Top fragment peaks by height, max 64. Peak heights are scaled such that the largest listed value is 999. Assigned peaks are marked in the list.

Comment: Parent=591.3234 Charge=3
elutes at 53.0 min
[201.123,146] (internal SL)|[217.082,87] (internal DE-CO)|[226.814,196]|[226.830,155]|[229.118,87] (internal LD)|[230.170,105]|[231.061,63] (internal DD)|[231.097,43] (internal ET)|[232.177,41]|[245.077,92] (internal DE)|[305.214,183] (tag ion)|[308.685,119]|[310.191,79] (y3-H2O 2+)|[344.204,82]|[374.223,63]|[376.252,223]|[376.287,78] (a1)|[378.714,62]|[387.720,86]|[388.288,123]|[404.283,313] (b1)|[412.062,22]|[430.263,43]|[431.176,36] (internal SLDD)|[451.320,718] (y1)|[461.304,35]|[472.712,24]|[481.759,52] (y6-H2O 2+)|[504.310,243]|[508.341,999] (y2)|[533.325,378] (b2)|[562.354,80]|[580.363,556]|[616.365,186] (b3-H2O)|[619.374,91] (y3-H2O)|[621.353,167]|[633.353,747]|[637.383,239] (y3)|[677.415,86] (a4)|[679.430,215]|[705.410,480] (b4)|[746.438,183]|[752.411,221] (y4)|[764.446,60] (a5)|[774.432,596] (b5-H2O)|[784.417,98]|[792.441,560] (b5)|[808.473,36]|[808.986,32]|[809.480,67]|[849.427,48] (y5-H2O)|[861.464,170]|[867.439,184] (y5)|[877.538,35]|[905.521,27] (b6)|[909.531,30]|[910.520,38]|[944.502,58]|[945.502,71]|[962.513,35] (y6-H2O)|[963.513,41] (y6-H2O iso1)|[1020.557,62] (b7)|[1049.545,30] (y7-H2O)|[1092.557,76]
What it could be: {"(tmtpro)-VETASLDDEGK(tmtpro)": "99%"}
Elemental formula: C63[13C]14H128N14[15N]4O28
Calculated mass: 1770.9497 Da
Explained intensity: 60%
Bonds covered: 9 of 10
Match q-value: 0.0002
Taxon: Bdellovibrio bacteriovorus
Order not shown by the fragments: T3-A4
Likely interfering peptide: (tmtpro)-AQEIDTEVEK(tmtpro)/3 at m/z 590.66, with 504.310 [b2], 580.363 [y2], 633.353 [b3], 679.430 [y3], 746.438 [b4], 808.473 [y4], 861.464 [b5]

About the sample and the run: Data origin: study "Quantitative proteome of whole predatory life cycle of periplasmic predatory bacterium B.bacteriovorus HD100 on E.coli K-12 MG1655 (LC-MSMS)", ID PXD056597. Sample from Bdellovibrio bacteriovorus HD100. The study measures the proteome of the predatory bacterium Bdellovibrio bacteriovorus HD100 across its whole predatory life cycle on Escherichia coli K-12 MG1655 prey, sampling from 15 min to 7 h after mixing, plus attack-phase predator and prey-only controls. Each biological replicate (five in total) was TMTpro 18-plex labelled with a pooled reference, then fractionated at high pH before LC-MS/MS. Conditions of this sample: strain: HD100 and K-12 MG1655; material: cell pellet; genotype: wild type; medium: Ca/HEPES buffer. Proteolysis was carried out with trypsin. The measurements were made on Orbitrap Fusion Lumos.